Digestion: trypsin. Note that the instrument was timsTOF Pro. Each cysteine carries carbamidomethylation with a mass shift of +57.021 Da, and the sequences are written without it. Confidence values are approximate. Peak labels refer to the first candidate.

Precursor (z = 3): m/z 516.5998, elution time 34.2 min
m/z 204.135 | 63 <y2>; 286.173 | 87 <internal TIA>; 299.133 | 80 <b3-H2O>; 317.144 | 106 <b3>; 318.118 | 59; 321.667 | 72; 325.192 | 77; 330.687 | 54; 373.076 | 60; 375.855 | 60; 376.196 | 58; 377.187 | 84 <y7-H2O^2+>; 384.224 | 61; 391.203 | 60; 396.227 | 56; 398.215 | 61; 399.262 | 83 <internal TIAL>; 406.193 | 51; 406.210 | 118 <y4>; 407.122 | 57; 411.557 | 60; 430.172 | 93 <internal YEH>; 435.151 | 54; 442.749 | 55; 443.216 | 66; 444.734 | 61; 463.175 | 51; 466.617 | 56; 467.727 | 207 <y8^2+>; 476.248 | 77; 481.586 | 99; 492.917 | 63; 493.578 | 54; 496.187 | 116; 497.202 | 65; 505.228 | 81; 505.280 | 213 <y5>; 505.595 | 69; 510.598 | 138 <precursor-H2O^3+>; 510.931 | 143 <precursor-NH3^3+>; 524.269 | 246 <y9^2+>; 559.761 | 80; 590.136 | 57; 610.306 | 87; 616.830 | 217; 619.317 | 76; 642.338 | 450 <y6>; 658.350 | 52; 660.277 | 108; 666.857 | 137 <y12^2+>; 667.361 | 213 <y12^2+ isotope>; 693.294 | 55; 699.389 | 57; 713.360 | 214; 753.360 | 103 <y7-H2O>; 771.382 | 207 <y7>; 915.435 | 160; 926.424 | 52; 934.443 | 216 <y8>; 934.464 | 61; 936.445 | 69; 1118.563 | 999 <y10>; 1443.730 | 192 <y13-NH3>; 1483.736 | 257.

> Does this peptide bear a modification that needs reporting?
None.

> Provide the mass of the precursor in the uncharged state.
1546.778 Da; that is (m/z − 1.00728) times 3.

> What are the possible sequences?
SQTIALYEHVMAGK [99%]

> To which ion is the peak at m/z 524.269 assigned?
The ion observed at m/z 524.269 is y9^2+. It represents the last 9 residues (LYEHVMAGK), charge 2+.